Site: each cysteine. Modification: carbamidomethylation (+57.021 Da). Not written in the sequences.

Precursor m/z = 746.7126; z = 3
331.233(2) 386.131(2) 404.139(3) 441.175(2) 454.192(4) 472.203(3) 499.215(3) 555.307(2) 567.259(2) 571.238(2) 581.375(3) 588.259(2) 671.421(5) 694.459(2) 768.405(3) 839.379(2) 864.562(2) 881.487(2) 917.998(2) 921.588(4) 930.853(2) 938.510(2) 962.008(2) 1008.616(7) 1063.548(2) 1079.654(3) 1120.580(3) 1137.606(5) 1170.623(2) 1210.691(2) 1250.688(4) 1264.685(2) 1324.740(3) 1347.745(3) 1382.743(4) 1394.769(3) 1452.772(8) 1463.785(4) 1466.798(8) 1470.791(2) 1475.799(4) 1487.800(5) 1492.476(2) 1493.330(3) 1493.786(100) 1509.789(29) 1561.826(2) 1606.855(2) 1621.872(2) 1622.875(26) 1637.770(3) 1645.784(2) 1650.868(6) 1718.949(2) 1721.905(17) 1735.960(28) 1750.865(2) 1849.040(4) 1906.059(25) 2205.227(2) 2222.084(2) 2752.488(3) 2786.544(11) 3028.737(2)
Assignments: 331.23 [y3] | 386.13 [b4-18] | 404.14 [b4] | 499.22 [b5-18] | 571.24 [b6-17] | 581.38 [y5] | 588.26 [b6] | 694.46 [y6] | 864.56 [y8] | 918.00 [y17^2+] | 921.59 [y9] | 1008.62 [y10] | 1079.65 [y11] | 1210.69 [y12] | 1324.74 [y13] | 1470.79 [y14-17] | 1487.80 [y14] | 1650.87 [y15] | 1721.91 [y16]
Top candidate: DSNSLAYYNMASGAVIHLALK
Confidence in the match: 99%
PTMs: none
Chemical formula: C99H156N26O31S
Monoisotopic mass: 2237.1151 Da
Share of listed intensity explained: 18%
Backbone bonds with an ion: 13 of 20
Source protein: Splicing factor 3A subunit 1 (Sf3a1, Q8K4Z5)
Position in protein: 764-784
Neutral mass: 2237.116 Da
Stretches of unproven order: D1-S4, A14-V15, H17-L18, A19-K21

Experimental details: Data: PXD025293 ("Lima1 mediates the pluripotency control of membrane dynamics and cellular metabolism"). Sample organism: Mus musculus. The sample: treatment: proximity-dependent biotinylation of Lima1 interactors; extract: anti-biotin antibody enrichment of biotinylated peptides. The digestion used trypsin. MS/MS acquired on timsTOF Pro. Where isotope peaks gave a fragment's charge, it was converted to its singly charged m/z.